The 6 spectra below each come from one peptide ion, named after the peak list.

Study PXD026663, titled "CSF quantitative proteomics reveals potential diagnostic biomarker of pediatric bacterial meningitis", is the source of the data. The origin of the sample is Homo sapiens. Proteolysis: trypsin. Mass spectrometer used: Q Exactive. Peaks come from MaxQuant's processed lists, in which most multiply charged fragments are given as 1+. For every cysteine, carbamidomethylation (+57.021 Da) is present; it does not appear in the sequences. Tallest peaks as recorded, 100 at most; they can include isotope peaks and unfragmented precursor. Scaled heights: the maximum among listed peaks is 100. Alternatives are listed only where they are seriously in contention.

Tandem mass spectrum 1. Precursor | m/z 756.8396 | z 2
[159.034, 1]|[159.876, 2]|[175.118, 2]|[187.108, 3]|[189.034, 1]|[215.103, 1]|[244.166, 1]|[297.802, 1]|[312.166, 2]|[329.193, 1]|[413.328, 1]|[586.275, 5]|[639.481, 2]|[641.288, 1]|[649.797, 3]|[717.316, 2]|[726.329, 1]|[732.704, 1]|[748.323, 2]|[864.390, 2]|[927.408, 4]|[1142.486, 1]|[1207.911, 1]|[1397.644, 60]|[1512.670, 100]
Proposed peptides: {"DVRDYFMPCPGR": "99%"}
Intensity explained: 94%
Taxon: Homo sapiens
Precursor neutral mass: 1511.665 Da
Fragment ions:
175.118 y1
329.193 y3
586.275 y5
717.316 y6
864.390 y7
1142.486 y9
649.797 y10^2+
1397.644 y11
215.103 b2
927.408 b7
312.166 y3-NH3
641.288 y10-NH3^2+
187.108 a2
748.323 prec-NH3^2+
1512.670 prec

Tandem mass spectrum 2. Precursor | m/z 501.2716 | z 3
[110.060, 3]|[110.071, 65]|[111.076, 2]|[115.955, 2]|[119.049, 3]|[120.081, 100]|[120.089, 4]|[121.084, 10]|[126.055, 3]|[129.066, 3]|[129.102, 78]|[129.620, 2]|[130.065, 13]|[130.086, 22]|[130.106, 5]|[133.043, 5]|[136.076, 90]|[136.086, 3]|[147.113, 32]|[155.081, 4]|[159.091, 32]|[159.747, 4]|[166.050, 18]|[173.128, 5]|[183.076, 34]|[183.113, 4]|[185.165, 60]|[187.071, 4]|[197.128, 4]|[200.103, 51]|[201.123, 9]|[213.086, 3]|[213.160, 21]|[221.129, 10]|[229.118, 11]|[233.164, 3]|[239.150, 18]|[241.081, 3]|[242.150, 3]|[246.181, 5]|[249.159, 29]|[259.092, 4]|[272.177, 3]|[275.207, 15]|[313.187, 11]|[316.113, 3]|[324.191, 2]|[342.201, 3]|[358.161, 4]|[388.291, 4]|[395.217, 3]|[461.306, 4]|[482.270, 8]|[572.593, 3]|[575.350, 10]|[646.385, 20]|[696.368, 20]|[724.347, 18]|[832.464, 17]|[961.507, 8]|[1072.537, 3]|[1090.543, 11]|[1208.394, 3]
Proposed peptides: {"AQLVEEWANSVKK": "99%"}
Intensity explained: 37%
Taxon: Homo sapiens
Precursor neutral mass: 1500.793 Da
Fragment ions:
147.113 y1
275.207 y2
461.306 y4
575.350 y5
646.385 y6
832.464 y7
961.507 y8
1090.543 y9
200.103 b2
313.187 b3
129.102 y1-H2O
130.086 y1-NH3
1072.537 y9-H2O
183.076 b2-NH3
324.191 LVE-H2O internal
342.201 LVE internal
358.161 VEE internal
159.091 imm(W)

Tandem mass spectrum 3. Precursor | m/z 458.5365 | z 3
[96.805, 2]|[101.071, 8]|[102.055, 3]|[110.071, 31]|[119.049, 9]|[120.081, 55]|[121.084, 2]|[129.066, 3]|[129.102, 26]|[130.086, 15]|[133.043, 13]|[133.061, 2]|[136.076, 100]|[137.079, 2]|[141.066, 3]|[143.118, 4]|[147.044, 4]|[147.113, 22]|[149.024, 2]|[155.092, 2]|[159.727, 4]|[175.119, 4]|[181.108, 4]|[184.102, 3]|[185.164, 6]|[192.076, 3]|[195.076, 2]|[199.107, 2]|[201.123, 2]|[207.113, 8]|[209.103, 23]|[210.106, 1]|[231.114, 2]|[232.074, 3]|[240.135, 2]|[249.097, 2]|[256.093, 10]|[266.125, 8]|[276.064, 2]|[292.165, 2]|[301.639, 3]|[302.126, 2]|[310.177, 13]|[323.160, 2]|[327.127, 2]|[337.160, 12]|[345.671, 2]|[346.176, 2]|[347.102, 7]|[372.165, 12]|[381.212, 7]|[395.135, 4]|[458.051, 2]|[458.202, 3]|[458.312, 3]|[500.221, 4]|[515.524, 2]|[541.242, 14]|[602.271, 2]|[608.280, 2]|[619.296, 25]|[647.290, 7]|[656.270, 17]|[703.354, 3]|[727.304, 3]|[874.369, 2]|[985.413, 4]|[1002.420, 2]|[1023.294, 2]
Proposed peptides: {"YAHQFADCAYK": "99%"}
Intensity explained: 81%
Taxon: Homo sapiens
Precursor neutral mass: 1372.588 Da
Fragment ions:
147.113 y1
310.177 y2
381.212 y3
541.242 y4
656.270 y5
727.304 y6
874.369 y7
1002.420 y8
372.165 b3
500.221 b4
647.290 b5
129.102 y1-H2O
130.086 y1-NH3
292.165 y2-H2O
985.413 y8-NH3
207.113 a2
619.296 a5
181.108 AH-CO internal
209.103 AH internal
232.074 CA internal
266.125 HQ internal
276.064 DC internal
337.160 AHQ internal
347.102 ADC internal
395.135 CAY internal
101.071 imm(Q)
110.071 imm(H)
120.081 imm(F)
133.043 imm(C(cam))
136.076 imm(Y)
121.084 imm(F) isotope
137.079 imm(Y) isotope
210.106 AH internal isotope

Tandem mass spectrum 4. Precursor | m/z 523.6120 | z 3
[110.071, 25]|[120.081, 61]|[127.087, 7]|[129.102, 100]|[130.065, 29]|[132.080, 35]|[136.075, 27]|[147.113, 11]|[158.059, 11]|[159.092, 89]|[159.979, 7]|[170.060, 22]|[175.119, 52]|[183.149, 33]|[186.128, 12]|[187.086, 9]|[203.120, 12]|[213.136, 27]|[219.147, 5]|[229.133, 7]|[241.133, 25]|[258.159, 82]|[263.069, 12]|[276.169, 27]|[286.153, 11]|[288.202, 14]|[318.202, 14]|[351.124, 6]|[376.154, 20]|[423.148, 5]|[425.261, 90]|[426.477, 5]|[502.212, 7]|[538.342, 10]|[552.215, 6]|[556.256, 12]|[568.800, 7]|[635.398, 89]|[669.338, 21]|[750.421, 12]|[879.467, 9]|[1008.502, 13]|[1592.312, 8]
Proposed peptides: {"WVFKEEDPIHLR": "99%"}
Intensity explained: 59%
Precursor neutral mass: 1567.814 Da
Fragment ions:
175.119 y1
288.202 y2
425.261 y3
213.136 y3^2+
538.342 y4
635.398 y5
318.202 y5^2+
750.421 y6
879.467 y7
1008.502 y8
568.800 y9^2+
286.153 b2
258.159 a2
276.169 FK internal
502.212 KEED internal
110.071 imm(H)
120.081 imm(F)
159.092 imm(W)

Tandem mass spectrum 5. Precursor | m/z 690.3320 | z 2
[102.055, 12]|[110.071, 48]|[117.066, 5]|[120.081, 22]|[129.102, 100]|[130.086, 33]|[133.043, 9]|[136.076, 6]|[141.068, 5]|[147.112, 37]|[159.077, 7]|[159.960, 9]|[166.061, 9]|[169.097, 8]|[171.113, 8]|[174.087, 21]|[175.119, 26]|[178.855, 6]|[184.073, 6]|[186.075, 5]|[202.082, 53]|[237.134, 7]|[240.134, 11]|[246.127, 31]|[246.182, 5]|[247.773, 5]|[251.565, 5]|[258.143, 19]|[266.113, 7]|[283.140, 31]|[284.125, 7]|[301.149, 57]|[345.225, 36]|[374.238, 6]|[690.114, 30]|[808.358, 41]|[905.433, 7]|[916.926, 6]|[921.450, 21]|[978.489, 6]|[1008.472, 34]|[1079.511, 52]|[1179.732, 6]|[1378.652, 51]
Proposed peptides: {"NSVASISTCDGLR": "99%"}
Intensity explained: 48%
Taxon: Homo sapiens
Precursor neutral mass: 1378.649 Da
Fragment ions:
175.119 y1
345.225 y3
808.358 y7
921.450 y8
1008.472 y9
1079.511 y10
202.082 b2
301.149 b3
184.073 b2-H2O
283.140 b3-H2O
284.125 b3-NH3
174.087 a2
159.077 AS internal
171.113 VA internal
240.134 SVA-H2O internal
258.143 SVA internal
133.043 imm(C(cam))

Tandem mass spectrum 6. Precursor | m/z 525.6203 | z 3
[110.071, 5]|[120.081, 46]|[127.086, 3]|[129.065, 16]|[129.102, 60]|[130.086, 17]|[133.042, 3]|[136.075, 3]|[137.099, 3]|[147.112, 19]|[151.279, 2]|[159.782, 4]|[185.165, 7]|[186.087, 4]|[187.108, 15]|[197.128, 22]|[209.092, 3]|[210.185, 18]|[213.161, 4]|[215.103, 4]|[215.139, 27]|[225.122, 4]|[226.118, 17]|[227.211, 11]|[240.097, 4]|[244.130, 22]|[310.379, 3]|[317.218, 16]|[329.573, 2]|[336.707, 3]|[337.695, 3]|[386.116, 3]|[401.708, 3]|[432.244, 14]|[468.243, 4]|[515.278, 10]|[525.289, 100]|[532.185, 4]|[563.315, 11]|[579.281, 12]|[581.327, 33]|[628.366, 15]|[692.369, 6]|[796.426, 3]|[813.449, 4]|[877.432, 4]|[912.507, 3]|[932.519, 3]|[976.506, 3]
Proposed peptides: {"EIDKIVGQLM[+15.9949]DGLK": "99%"}
Intensity explained: 42%
Taxon: Homo sapiens
Precursor neutral mass: 1573.839 Da
Fragment ions:
147.112 y1
317.218 y3
432.244 y4
579.281 y5
692.369 y6
877.432 y8
976.506 y9
129.102 y1-H2O
130.086 y1-NH3
515.278 y5-CH4SO
628.366 y6-CH4SO
401.708 y7-H2O^2+
813.449 y8-CH4SO
912.507 y9-CH4SO
225.122 b2-H2O
468.243 b4-H2O
581.327 b5-H2O
215.139 a2